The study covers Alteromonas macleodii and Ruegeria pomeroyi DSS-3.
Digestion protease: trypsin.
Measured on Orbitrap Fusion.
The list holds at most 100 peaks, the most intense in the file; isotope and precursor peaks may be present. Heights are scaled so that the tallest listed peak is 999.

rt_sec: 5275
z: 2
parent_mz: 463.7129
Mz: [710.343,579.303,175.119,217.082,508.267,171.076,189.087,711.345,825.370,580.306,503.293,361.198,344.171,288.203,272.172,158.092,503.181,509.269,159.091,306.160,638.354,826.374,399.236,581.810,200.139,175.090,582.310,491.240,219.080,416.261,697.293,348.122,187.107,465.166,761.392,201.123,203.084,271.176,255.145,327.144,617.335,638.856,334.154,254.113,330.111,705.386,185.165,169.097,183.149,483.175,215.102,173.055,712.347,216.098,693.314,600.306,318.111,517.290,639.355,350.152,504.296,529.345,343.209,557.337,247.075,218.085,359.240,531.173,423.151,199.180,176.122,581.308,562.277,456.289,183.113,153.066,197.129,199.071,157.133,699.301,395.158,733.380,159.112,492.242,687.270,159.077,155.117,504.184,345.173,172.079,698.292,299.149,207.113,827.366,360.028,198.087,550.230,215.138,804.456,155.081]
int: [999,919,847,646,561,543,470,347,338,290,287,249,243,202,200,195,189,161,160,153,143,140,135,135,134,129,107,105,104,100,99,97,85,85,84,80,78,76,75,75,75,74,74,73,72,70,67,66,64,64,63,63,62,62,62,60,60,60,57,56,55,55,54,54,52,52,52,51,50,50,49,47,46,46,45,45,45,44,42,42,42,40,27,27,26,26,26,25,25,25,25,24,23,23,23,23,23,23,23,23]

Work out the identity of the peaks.
710.343: y5; 579.303: y4; 175.119: y1; 217.082: b2; 508.267: y3; 189.087: a2; 711.345: y5 iso1; 825.370: y6; 580.306: y4 iso1; 361.198: y2; 344.171: y2-NH3; 158.092: y1-NH3; 509.269: y3 iso1; 159.091: imm W; 306.160: internal-FW-CO; 826.374: y6 iso1; 175.090: internal-MA-CO; 491.240: y3-NH3; 219.080: internal-DM-CO; 348.122: b3; 203.084: internal-MA; 334.154: internal-FW; 330.111: b3-H2O; 712.347: y5 iso2; 693.314: y5-NH3; 318.111: internal-DMA; 350.152: internal-MAF; 247.075: internal-DM; 218.085: b2 iso1; 176.122: y1 iso1; 581.308: y4 iso2; 562.277: y4-NH3; 199.071: b2-H2O; 492.242: y3-NH3 iso1; 345.173: y2-NH3 iso1

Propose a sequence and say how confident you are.
- TDMAFWR (near certain)

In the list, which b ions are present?
b2 and b3.

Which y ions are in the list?
y1, y2, y3, y4, y5 and y6.

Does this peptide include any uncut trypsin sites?
There are none.